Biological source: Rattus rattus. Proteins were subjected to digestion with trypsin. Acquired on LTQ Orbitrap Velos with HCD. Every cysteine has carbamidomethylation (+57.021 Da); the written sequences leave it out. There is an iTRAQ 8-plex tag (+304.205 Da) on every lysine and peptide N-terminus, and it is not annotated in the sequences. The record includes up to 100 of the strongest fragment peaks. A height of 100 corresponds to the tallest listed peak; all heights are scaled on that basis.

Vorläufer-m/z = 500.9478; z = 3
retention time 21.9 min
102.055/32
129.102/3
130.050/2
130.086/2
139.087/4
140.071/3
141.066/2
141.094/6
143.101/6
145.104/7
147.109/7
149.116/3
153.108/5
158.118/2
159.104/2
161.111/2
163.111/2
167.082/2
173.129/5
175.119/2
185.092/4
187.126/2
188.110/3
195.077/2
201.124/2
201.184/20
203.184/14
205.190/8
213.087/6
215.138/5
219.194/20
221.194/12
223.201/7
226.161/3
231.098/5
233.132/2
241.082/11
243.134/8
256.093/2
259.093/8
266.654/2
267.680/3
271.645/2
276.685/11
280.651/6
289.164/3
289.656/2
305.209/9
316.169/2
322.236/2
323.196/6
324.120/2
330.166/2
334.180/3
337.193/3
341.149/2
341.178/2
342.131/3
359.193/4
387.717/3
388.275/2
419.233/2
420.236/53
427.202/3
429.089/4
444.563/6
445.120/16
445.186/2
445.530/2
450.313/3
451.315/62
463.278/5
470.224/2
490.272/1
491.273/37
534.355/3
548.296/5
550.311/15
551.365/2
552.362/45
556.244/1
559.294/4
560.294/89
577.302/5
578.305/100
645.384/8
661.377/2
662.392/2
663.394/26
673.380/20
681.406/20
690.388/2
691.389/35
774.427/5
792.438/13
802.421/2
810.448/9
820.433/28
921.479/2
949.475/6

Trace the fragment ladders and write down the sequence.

The precursor m/z of 500.9478 at charge 3+ translates to a neutral mass of 1499.822 Da.

For the y series, read from the C-terminus and start from water plus a proton (19.018):
y1 451.315: +432.297 = K(+304.21)
y2 552.362: +101.047 = T
y3 681.406: +129.044 = E
y4 810.448: +129.042 = E
Last y -> MH+ (whole peptide): 690.38 = residues not identified by this step

b series, N-terminal residue first, counted from a proton (1.007):
b1 420.236: +419.229 = D with the terminal +304.21
b2 491.273: +71.037 = A
b3 578.305: +87.032 = S
b4 691.389: +113.084 = L/I
b5 820.433: +129.044 = E
b6 949.475: +129.042 = E
Going from the last b ion to the whole peptide (MH+ minus water): 533.34 = a gap consistent with K(+304.21) + T

The matched sequence, DASLEETK, has a theoretical mass of 1499.829 Da. Note that the steps do not separate L from I.

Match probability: 0.99
Fragment assignments:
y1+ +K: 451.32
y1++: 226.16
y2+ +T: 552.36
y2++: 276.69
y3+ +E: 681.41
y4+ +E: 810.45
b1+ +D: 420.24
b2+ +A: 491.27
b3+ +S: 578.31
b4+ +L: 691.39
b5+ +E: 820.43
b6+ +E: 949.48
y2-H2O+: 534.36
y2-H2O++: 267.68
y3-H2O+: 663.39
y4-H2O+: 792.44
b3-H2O+: 560.29
b4-H2O+: 673.38
b5-H2O+: 802.42
a2+: 463.28
a3+: 550.31
a6+: 921.48
int SL-CO: 173.13
int SL: 201.12
int ET-H2O: 213.09
int LE-CO: 215.14
int ET: 231.10
int EE-H2O: 241.08
int LE: 243.13
int EE: 259.09
int SLE: 330.17
imm. E: 102.06
tag ion: 305.21